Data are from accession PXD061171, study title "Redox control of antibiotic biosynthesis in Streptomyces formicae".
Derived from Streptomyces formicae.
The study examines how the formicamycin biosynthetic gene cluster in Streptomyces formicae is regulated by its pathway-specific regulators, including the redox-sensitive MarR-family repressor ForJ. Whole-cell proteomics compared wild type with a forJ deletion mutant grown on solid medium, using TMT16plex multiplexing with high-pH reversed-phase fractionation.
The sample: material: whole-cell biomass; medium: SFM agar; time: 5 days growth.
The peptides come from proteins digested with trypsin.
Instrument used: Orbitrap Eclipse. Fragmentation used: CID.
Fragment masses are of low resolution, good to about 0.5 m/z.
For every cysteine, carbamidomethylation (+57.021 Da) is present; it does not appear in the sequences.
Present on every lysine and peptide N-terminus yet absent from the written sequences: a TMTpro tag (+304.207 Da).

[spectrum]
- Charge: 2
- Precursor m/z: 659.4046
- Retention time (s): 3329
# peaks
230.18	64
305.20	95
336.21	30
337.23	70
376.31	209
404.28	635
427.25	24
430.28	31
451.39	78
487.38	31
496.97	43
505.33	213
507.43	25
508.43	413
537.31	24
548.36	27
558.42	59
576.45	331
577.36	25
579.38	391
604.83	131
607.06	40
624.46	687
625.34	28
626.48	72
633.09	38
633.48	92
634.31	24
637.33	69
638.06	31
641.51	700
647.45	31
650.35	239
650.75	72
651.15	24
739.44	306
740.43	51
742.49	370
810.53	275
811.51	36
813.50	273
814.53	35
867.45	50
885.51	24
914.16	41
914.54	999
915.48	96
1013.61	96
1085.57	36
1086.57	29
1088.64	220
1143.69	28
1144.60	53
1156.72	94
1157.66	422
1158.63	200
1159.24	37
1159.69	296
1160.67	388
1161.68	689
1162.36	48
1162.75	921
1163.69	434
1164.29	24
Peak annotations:
- y1 +K, 451.39
- y2 +G, 508.43
- y3 +A, 579.38
- y4 +Y, 742.49
- y5 +A, 813.50
- y6 +T, 914.54
- b1 +V, 404.28
- b2 +T, 505.33
- b3 +A, 576.45
- b4 +Y, 739.44
- b5 +A, 810.53
- b6 +G, 867.45
- b2-H2O, 487.38
- b3-H2O, 558.42
- a1, 376.31
- a3, 548.36
- p-H2O++, 650.35
- b3 13C, 577.36
- b4 13C, 740.43
- b5 13C, 811.51
- y5 13C, 814.53
- y6 13C, 915.48
Putative peptide: VTAYAGK
Confidence: high
Modifications: only the fixed ones | Theoretical neutral mass: 1316.7949 Da | Mass error: -0.2 ppm | Share of listed intensity explained: 44% | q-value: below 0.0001 | Residues whose order the peaks leave open: none